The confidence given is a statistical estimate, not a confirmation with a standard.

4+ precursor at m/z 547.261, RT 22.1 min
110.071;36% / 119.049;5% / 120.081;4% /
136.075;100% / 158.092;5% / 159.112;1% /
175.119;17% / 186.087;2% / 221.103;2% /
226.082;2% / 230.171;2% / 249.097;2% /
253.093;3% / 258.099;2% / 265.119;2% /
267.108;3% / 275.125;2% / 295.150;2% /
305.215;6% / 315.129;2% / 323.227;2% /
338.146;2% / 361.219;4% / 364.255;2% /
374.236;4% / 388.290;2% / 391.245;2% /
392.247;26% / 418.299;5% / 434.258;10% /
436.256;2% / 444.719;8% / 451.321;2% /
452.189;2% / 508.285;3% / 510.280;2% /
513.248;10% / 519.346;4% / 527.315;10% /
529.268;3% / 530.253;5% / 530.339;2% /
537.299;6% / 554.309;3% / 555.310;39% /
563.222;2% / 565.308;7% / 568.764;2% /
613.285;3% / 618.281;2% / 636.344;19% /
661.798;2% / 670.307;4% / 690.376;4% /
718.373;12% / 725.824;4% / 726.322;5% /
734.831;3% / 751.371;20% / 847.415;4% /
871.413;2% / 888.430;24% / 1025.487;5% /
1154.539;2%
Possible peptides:
* [TMTpro]-SYYENAEHHDAGFSVR (almost certain)
Modifications: a TMTpro tag on the N-terminus | Calculated mass: 2185.0149 Da | Intensity explained: 86% | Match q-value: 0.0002 | Measured neutral mass: 2185.015 Da
Identified fragments:
| m/z | ion |
|---|---|
| 175.119 | y1+ |
| 361.219 | y3+ |
| 508.285 | y4+ |
| 565.308 | y5+ |
| 636.344 | y6+ |
| 751.371 | y7+ |
| 888.430 | y8+ |
| 444.719 | y8++ |
| 1025.487 | y9+ |
| 513.248 | y9++ |
| 1154.539 | y10+ |
| 613.285 | y11++ |
| 670.307 | y12++ |
| 734.831 | y13++ |
| 392.247 | b1+ |
| 555.310 | b2+ |
| 718.373 | b3+ |
| 847.415 | b4+ |
| 158.092 | y1-NH3+ |
| 871.413 | y8-NH3+ |
| 568.764 | y10-H2O++ |
| 661.798 | y12-NH3++ |
| 725.824 | y13-H2O++ |
| 726.322 | y13-NH3++ |
| 537.299 | b2-H2O+ |
| 364.255 | a1+ |
| 527.315 | a2+ |
| 690.376 | a3+ |
| 186.087 | internal NA |
| 249.097 | internal EH-H2O |
| 253.093 | internal HD |
| 267.108 | internal EH |
| 275.125 | internal HH |
| 315.129 | internal ENA |
| 338.146 | internal AEH |
| 452.189 | internal NAEH |
| 110.071 | Imm-H |
| 120.081 | Imm-F |
| 136.075 | Imm-Y |
| 305.215 | tag ion |

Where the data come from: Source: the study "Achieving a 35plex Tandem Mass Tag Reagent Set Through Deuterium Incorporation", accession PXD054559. The sample was obtained from Homo sapiens. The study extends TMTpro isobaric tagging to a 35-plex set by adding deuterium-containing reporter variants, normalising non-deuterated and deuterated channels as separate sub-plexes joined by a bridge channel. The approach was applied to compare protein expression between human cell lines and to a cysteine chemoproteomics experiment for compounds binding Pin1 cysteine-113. Proteins were subjected to digestion with trypsin. Fragmented using HCD.